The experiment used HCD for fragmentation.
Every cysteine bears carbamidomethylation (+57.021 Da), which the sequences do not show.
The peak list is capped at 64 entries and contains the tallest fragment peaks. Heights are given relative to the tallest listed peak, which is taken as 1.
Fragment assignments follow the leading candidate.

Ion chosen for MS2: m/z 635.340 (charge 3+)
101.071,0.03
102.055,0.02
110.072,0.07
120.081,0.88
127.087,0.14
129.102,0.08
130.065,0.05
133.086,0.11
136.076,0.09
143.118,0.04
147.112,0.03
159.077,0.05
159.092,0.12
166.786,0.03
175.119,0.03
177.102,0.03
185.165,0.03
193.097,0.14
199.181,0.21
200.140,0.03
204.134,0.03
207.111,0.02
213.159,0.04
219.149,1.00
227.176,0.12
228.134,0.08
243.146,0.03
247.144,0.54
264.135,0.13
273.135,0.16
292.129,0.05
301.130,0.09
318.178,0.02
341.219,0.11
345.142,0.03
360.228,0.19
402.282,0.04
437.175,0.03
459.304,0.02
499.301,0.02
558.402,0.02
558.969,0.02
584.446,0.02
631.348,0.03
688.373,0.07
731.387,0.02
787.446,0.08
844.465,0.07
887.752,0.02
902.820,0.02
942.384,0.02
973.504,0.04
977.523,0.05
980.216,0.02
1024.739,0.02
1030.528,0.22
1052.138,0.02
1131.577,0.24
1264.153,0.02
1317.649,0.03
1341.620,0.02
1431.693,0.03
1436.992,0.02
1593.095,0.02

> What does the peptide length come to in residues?
17 amino acid residues.

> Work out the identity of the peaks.
204.134 -> y(2) +KG; 459.304 -> y(4) +VR; 688.373 -> y(6) +ND; 787.446 -> y(7) +V; 844.465 -> y(8) +G; 973.504 -> y(9) +E; 1030.528 -> y(10) +G; 1131.577 -> y(11) +T; 1317.649 -> y(12) +W; 1431.693 -> y(13) +N; 247.144 -> b(2) +FV; 360.228 -> b(3) +L; 219.149 -> a(2); 159.077 -> TG internal; 185.165 -> VL-CO internal; 199.181 -> LI-CO internal; 200.140 -> IN-CO internal; 213.159 -> VL internal; 227.176 -> LI internal; 228.134 -> IN internal; 273.135 -> NW-CO internal; 301.130 -> NW internal; 341.219 -> LIN internal; 345.142 -> TGEG internal; 499.301 -> DVRK internal; 102.055 -> imm E; 120.081 -> imm F; 159.092 -> imm W

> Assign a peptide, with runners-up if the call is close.
FVLINWTGEGVNDVRKG (prob. 98%)